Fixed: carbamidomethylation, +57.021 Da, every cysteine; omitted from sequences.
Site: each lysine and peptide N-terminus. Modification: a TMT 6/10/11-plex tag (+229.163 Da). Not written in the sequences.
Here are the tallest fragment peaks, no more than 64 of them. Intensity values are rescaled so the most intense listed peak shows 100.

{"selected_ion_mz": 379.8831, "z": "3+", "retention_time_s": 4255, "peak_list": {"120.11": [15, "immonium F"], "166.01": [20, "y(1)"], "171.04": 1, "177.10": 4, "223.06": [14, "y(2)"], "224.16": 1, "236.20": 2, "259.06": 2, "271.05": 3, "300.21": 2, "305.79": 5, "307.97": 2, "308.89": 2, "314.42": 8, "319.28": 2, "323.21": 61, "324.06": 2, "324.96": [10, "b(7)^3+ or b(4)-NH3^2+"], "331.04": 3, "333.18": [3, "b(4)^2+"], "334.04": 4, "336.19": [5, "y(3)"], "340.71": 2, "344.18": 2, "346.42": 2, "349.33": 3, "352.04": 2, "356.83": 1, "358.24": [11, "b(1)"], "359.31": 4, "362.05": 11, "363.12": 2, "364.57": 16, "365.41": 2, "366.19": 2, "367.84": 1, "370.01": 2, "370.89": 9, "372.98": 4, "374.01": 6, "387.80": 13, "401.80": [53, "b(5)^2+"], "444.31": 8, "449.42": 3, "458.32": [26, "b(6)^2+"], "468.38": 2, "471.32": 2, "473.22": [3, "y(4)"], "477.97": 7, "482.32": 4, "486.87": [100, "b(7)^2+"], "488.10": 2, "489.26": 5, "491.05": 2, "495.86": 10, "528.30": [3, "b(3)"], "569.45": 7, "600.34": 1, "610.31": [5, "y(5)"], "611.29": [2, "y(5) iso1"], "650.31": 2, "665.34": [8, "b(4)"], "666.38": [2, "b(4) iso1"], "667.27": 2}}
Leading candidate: QLGHHIGF (99%)
Precursor mass error: -1.7 ppm; Explained intensity: 53%; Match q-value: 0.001; Neutral mass: 1136.627 Da

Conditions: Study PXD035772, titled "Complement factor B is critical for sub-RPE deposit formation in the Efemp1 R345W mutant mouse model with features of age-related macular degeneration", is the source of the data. The sample material stems from Mus musculus. Enzyme: trypsin. The fragmentation method was CID, and the measurements were made on Orbitrap Fusion Lumos. MS2 resolution: low (0.5 m/z tolerance).